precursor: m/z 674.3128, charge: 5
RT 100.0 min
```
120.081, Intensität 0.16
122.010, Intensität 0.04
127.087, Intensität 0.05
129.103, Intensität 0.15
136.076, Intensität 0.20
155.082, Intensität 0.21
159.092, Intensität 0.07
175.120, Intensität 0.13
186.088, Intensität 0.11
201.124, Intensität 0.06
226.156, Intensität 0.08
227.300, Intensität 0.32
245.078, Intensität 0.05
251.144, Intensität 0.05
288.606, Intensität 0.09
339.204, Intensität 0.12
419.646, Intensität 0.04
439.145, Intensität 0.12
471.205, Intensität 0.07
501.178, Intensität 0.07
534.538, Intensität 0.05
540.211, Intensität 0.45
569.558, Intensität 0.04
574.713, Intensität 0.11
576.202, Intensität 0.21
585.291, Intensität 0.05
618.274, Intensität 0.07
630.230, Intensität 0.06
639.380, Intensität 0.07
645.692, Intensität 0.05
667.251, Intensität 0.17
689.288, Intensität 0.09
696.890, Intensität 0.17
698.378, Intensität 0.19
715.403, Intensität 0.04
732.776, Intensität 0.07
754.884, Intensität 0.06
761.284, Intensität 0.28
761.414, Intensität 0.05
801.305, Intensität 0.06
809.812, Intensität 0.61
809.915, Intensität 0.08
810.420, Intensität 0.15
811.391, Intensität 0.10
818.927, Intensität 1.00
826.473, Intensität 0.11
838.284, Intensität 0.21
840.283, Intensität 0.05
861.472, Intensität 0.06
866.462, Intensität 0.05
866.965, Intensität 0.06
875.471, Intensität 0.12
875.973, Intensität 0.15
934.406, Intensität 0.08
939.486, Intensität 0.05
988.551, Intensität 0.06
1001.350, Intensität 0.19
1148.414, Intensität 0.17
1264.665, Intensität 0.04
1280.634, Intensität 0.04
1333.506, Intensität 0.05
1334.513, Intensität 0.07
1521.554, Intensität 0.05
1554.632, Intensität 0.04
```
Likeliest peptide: KPETEIKPLQLDEDLPGMGQFYC(mmts)LHC(mmts)DR (confidence 99%)
Elemental formula: C145H227N37O45S5
Precursor error: +1.8 ppm
Bonds covered: 19 of 27
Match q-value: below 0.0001
Measured neutral mass: 3366.528 Da
Annotated peaks:
```
120.081, Intensität 0.16 [immonium F]
122.010, Intensität 0.04 [?]
127.087, Intensität 0.05 [internal-PG-CO]
129.103, Intensität 0.15 [?]
136.076, Intensität 0.20 [immonium Y]
155.082, Intensität 0.21 [internal-PG]
159.092, Intensität 0.07 [?]
175.120, Intensität 0.13 [y1]
186.088, Intensität 0.11 [internal-GQ]
201.124, Intensität 0.06 [?]
226.156, Intensität 0.08 [b2]
227.300, Intensität 0.32 [?]
245.078, Intensität 0.05 [internal-DE]
251.144, Intensität 0.05 [?]
288.606, Intensität 0.09 [y4²⁺]
339.204, Intensität 0.12 [internal-PLQ]
419.646, Intensität 0.04 [y6²⁺]
439.145, Intensität 0.12 [y3]
471.205, Intensität 0.07 [internal-PGMGQ]
501.178, Intensität 0.07 [y7²⁺]
534.538, Intensität 0.05 [?]
540.211, Intensität 0.45 [y13³⁺]
569.558, Intensität 0.04 [?]
574.713, Intensität 0.11 [y8²⁺]
576.202, Intensität 0.21 [y4]
585.291, Intensität 0.05 [b5]
618.274, Intensität 0.07 [internal-PGMGQF]
630.230, Intensität 0.06 [y9-NH3²⁺]
639.380, Intensität 0.07 [b11²⁺]
645.692, Intensität 0.05 [?]
667.251, Intensität 0.17 [y10²⁺]
689.288, Intensität 0.09 [y5]
696.890, Intensität 0.17 [b12²⁺]
698.378, Intensität 0.19 [b6]
715.403, Intensität 0.04 [?]
732.776, Intensität 0.07 [y11²⁺]
754.884, Intensität 0.06 [?]
761.284, Intensität 0.28 [y12²⁺]
761.414, Intensität 0.05 [b13²⁺]
801.305, Intensität 0.06 [y13-NH3²⁺]
809.812, Intensität 0.61 [y13²⁺]
809.915, Intensität 0.08 [b14-H2O²⁺]
810.420, Intensität 0.15 [b14-NH3²⁺]
811.391, Intensität 0.10 [?]
818.927, Intensität 1.00 [b14²⁺]
826.473, Intensität 0.11 [b7]
838.284, Intensität 0.21 [y6]
840.283, Intensität 0.05 [?]
861.472, Intensität 0.06 [?]
866.462, Intensität 0.05 [b15-H2O²⁺]
866.965, Intensität 0.06 [b15-NH3²⁺]
875.471, Intensität 0.12 [b15²⁺]
875.973, Intensität 0.15 [b15²⁺+i]
934.406, Intensität 0.08 [?]
939.486, Intensität 0.05 [?]
988.551, Intensität 0.06 [?]
1001.350, Intensität 0.19 [y7]
1148.414, Intensität 0.17 [y8]
1264.665, Intensität 0.04 [?]
1280.634, Intensität 0.04 [?]
1333.506, Intensität 0.05 [y10]
1334.513, Intensität 0.07 [y10+i]
1521.554, Intensität 0.05 [y12]
1554.632, Intensität 0.04 [?]
```

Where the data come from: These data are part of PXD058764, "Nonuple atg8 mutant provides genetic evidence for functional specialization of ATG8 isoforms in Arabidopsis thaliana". The sample was sourced from Arabidopsis thaliana. Cleaved with trypsin. Measured on Orbitrap Exploris 480 (HCD).